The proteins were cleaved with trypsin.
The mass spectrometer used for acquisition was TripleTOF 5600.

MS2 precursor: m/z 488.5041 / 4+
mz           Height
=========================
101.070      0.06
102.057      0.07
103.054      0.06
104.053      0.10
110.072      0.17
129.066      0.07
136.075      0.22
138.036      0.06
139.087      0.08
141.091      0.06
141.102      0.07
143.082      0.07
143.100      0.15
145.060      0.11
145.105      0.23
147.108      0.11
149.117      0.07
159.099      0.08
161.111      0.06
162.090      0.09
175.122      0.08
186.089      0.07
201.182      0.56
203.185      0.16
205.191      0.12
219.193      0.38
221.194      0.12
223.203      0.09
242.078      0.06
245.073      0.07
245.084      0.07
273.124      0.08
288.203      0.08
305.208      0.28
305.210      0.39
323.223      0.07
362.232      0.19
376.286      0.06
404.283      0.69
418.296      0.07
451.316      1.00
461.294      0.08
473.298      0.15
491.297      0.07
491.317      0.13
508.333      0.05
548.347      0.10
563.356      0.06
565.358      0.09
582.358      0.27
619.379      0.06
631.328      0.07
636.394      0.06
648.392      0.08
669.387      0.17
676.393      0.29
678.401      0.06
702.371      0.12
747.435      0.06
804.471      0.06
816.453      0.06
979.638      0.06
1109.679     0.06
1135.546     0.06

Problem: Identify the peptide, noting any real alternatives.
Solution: (+304.21)-VSGQAGSDEFSMK(+304.21), probability 0.99

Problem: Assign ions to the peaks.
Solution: immonium Q 101.070, immonium M 104.053, cleaved tag 305.210, a1 376.286, b1 404.283, y1 451.316, b2-H2O 473.298, b2 491.317, y2 582.358, y3 669.387, b4 676.393, b5 747.435, y4 816.453, b9 1135.546

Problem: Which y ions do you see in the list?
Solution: y1, y2, y3 and y4.

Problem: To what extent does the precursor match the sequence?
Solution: We calculate m/z 488.5067, so the error is -5.4 ppm.